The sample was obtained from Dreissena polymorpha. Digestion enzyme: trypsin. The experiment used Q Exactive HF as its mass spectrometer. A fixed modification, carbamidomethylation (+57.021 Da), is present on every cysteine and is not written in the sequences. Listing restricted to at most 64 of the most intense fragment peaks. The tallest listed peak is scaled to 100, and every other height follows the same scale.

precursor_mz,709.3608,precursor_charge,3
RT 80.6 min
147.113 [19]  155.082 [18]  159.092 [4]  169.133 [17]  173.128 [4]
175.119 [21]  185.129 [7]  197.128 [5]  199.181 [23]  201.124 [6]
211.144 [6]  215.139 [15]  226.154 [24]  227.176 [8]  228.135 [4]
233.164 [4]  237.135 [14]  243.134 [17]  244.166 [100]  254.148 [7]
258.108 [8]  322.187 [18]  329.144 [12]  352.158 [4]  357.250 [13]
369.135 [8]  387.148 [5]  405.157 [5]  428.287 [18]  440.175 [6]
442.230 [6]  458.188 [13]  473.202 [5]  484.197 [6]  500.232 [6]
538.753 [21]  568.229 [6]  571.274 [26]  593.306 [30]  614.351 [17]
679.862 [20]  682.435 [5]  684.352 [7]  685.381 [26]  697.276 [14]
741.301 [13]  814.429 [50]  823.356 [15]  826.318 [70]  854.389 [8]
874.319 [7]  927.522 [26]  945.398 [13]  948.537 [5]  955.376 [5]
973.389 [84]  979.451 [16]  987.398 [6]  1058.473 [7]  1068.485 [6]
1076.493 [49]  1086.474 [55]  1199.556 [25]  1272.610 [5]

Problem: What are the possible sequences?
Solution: VHDTDEEFLLIEAADALPK
Estimated confidence: 0.99

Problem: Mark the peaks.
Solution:
- y1+, 147.113
- internal AL, 185.129
- internal LL-CO, 199.181
- internal LP, 211.144
- internal IE-CO, 215.139
- y2-H2O+, 226.154
- internal LL, 227.176
- b2+, 237.135
- internal IE, 243.134
- y2+, 244.166
- internal AAD, 258.108
- internal AADA, 329.144
- b3+, 352.158
- y3+, 357.250
- internal EAAD, 387.148
- y4+, 428.287
- y6+, 614.351
- y7+, 685.381
- b6+, 697.276
- y8+, 814.429
- b7+, 826.318
- y9+, 927.522
- a8+, 945.398
- b8-H2O+, 955.376
- b8+, 973.389
- a9+, 1058.473
- b9+, 1086.474
- b10+, 1199.556

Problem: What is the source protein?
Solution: Ecdysoneless (DPMN_026029, A0A9D4LSN6), residues 108 to 126; number of other genes with the same peptide: 1.